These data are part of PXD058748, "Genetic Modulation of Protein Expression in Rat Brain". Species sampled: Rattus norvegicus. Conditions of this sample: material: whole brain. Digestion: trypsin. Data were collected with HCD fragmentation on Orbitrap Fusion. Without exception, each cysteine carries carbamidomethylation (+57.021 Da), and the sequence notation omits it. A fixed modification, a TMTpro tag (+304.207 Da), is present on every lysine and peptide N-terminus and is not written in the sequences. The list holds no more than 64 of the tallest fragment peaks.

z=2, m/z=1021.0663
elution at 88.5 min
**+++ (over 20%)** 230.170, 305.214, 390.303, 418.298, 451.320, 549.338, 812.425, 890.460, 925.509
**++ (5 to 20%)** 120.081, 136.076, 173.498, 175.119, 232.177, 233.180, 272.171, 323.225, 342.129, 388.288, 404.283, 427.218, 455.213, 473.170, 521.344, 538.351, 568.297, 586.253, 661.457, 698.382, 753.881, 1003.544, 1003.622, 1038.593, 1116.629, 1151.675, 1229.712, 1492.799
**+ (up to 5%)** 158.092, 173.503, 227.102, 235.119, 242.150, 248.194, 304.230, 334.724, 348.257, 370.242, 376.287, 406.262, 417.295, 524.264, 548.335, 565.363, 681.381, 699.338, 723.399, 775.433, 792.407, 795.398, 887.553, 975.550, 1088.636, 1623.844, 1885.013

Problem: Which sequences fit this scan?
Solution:
#1 IMPEDIIINCSK (confidence 99%)

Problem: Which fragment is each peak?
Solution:
227.102  int(PE)
305.214  tag ion
342.129  int(PED)
390.303  a1
418.298  b1
451.320  y1
455.213  int(PEDI)
473.170  int(MPED)
521.344  a2
538.351  y2
549.338  b2
568.297  int(PEDII)
681.381  int(PEDIII)
698.382  y3
775.433  b4
795.398  y4-NH3
812.425  y4
890.460  b5
925.509  y5
975.550  a6
1003.544  b6
1038.593  y6
1088.636  a7
1116.629  b7
1151.675  y7
1229.712  b8
1492.799  y10
1623.844  y11